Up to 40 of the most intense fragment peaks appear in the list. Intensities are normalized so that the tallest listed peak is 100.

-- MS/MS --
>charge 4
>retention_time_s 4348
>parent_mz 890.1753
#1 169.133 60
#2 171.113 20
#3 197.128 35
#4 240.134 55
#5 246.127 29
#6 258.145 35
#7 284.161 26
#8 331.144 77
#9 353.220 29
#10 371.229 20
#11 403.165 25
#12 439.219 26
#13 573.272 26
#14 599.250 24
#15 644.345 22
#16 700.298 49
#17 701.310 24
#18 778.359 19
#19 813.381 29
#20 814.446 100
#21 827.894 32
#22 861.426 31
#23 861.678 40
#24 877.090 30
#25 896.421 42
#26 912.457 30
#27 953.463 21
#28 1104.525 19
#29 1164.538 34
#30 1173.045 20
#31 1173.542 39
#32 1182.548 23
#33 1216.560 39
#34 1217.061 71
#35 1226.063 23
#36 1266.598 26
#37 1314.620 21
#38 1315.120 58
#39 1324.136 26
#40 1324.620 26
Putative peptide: GLC[Carbamidomethyl]LEKLPVS[Phospho]SSTSNLHVDREQDVITC[Carbamidomethyl]YEK - 20%; alternatively GLC[Carbamidomethyl]LEKLPVSS[Phospho]STSNLHVDREQDVITC[Carbamidomethyl]YEK - 20%; alternatively GLC[Carbamidomethyl]LEKLPVSSSTS[Phospho]NLHVDREQDVITC[Carbamidomethyl]YEK - 20%; alternatively GLC[Carbamidomethyl]LEKLPVSSS[Phospho]TSNLHVDREQDVITC[Carbamidomethyl]YEK - 20%
Peak identities (best match): 169.133 (int(PV-CO)), 171.113 (b2), 197.128 (int(PV)), 258.145 (y2-H2O), 331.144 (b3), 353.220 (int(LEK-H2O)), 371.229 (int(LEK)), 403.165 (int(C[Carbamidomethyl]LE)), 439.219 (y3), 573.272 (b5), 599.250 (y4), 700.298 (y5), 778.359 (y12(2+)), 813.381 (y6), 814.446 (b7), 827.894 (y13(2+)), 896.421 (y14(2+)), 912.457 (y7), 953.463 (b25(3+)), 1182.548 (y20-NH3(2+)), 1314.620 (b23-H2O(2+)), 1315.120 (b23-H2O(2+)+i)

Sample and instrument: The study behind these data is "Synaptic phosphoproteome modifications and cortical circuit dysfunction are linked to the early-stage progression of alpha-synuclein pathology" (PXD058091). The sample under study is from Mus musculus. Recorded for this sample: strain: C57; material: sensorimotor cortex homogenate; treatment: monomeric alpha-synuclein (control); time: 3 months post-injection; extract: phosphopeptide enrichment (PolyMAC). Digested with trypsin. MS2 spectra: HCD, acquired on Orbitrap Fusion Lumos.